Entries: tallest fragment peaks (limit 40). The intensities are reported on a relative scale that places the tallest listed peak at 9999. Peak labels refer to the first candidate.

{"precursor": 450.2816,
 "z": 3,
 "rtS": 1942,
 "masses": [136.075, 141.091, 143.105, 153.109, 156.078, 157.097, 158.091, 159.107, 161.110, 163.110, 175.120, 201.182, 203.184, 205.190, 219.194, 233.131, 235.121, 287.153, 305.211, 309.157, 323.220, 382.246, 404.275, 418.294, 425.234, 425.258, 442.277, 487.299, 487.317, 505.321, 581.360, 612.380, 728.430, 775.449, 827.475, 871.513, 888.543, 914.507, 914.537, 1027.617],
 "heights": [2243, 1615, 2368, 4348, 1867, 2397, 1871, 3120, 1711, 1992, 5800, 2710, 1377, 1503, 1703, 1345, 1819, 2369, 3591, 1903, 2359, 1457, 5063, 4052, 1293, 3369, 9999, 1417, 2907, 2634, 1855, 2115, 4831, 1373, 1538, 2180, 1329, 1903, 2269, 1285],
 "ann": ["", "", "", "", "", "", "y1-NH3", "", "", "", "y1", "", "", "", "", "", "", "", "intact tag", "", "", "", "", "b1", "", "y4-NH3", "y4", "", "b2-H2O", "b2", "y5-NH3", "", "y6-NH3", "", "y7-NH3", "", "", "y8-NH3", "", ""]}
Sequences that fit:
* [+304.2054]-ISVFRPGLR (prob. 0.99)
Mods: an iTRAQ 8-plex tag on the N-terminus | Molecular formula: C55[13C]7H105N18[15N]O14 | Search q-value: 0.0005 | Protein's organism: Felis catus

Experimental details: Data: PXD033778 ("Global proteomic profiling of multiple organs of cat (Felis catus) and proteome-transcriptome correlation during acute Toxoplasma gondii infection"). Species sampled: Felis catus. Cats were orally infected with Toxoplasma gondii PRU cysts or given PBS, and six organs were harvested on day 7 post-infection. iTRAQ 8-plex proteomics compared infected and control cats in each organ. Experimental condition: time: 7 days post-infection. The protein sample was treated with trypsin for digestion. For these measurements the instrument was TripleTOF 5600.